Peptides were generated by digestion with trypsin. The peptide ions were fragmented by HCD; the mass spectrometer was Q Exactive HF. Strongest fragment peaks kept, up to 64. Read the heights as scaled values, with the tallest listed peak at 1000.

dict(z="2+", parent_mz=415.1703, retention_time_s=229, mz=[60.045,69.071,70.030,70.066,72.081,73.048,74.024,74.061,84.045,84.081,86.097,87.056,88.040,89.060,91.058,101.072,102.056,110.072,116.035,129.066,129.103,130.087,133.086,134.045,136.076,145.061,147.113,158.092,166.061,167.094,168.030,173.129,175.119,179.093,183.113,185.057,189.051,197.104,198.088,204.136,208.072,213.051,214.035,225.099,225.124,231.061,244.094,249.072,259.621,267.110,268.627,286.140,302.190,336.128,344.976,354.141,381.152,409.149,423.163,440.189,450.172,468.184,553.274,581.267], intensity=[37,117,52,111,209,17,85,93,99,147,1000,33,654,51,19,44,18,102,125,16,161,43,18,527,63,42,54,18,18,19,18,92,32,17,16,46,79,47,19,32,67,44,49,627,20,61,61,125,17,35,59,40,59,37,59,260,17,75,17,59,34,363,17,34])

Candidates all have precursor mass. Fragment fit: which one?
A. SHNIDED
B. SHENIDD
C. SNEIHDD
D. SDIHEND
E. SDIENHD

B fits best.

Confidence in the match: 95%
Assigned peaks: imm L/I 86.10; imm D 88.04; b2 225.10; y1 134.05; b4 468.18; b3 354.14; y2 249.07; y1-H2O 116.04; imm H 110.07; imm E-H2O 84.05; EN internal 244.09; y2-H2O 231.06; a4 440.19; a2 197.10; b3-H2O 336.13; a1 60.05; HE internal 267.11; b5 581.27; b4-H2O 450.17; imm N 87.06; imm E 102.06; HEN internal 381.15; a5 553.27